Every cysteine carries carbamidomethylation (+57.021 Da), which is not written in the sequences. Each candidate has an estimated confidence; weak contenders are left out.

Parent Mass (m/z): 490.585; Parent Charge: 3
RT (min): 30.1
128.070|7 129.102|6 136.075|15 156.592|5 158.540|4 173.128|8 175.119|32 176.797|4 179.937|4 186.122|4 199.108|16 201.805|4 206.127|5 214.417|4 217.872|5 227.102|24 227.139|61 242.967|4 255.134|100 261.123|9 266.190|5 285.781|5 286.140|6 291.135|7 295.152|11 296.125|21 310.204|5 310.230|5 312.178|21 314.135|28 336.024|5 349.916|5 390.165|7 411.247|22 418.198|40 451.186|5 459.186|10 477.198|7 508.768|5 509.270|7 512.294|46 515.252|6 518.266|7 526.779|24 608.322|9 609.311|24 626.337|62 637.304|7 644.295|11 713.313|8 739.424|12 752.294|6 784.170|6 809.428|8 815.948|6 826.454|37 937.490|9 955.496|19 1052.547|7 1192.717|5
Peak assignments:
ion	m/z
y1 +R	175.119
y2 +H	312.178
y2++	156.592
y3 +V	411.247
y3++	206.127
y4 +T	512.294
y5 +N	626.337
y6 +L	739.424
y7 +S	826.454
y8 +E	955.496
y9 +P	1052.547
y9++	526.779
b2 +(+26)-VE	255.134
b3 +Y	418.198
b4 +P	515.252
b5 +E	644.295
y2-NH3	295.152
y5-H2O	608.322
y5-NH3	609.311
y7-NH3	809.428
y8-H2O	937.490
y9-NH3++	518.266
b6-H2O	713.313
a2	227.139
int PE-CO	199.108
int PE	227.102
int YP	261.123
int PES-H2O	296.125
int PES	314.135
int EYP	390.165
int YPES	477.198
immonium Y	136.075
Best candidate: (+26)-VEYPESLNTVHR
Reliability: 90%
Matched intensity: 82%
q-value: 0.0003
Source protein: VWFA domain-containing protein (Fjoh_2058, A5FI82)
Location: 1152-1163
Organism: Flavobacterium johnsoniae
Residues the ladder does not order: V1-E2

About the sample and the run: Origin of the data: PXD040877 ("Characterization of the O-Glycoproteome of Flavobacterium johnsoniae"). Biological source: Flavobacterium johnsoniae UW101. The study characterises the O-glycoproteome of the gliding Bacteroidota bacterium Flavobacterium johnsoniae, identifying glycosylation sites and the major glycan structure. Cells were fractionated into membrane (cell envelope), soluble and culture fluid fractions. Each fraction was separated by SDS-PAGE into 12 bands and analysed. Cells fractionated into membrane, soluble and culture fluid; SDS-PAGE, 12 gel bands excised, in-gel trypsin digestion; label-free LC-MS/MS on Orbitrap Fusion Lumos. Experimental condition: strain: UW101; extract: SDS-PAGE gel bands, trypsin digest. The enzyme used for digestion was trypsin. These spectra were measured on Orbitrap Fusion Lumos.